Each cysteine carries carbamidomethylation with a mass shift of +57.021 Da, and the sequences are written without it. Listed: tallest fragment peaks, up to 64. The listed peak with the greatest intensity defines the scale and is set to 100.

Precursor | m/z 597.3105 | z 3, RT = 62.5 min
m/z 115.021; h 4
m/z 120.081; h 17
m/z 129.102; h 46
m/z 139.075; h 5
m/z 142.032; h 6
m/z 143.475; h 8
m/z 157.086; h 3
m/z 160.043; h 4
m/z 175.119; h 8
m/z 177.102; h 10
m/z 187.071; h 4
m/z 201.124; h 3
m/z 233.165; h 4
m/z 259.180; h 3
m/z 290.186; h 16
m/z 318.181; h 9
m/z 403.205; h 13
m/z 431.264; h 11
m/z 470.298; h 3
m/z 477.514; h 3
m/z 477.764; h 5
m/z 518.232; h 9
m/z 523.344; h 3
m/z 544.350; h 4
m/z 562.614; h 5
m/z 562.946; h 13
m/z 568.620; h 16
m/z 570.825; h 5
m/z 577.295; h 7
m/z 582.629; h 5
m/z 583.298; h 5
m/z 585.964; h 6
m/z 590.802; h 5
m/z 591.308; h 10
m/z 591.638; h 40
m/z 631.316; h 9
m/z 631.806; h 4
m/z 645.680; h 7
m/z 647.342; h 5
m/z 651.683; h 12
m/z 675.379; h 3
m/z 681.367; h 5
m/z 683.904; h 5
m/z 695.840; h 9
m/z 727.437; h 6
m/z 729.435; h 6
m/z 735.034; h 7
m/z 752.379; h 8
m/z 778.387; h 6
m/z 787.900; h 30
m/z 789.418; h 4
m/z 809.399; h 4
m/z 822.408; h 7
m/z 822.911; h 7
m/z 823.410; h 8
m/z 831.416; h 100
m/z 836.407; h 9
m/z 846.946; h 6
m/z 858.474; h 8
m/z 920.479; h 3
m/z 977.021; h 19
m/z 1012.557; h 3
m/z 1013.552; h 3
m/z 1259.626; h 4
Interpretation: no reliable match
Neutral mass: 1788.910 Da

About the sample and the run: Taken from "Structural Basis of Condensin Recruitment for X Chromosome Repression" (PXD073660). The biological source of the sample is Caenorhabditis elegans. Conditions of this sample: treatment: BS3 cross-linking; dose: 0.5 mM BS3; extract: in-gel trypsin digest of cross-linked bands. The enzyme used for digestion was trypsin. Spectrometer: Orbitrap Ascend.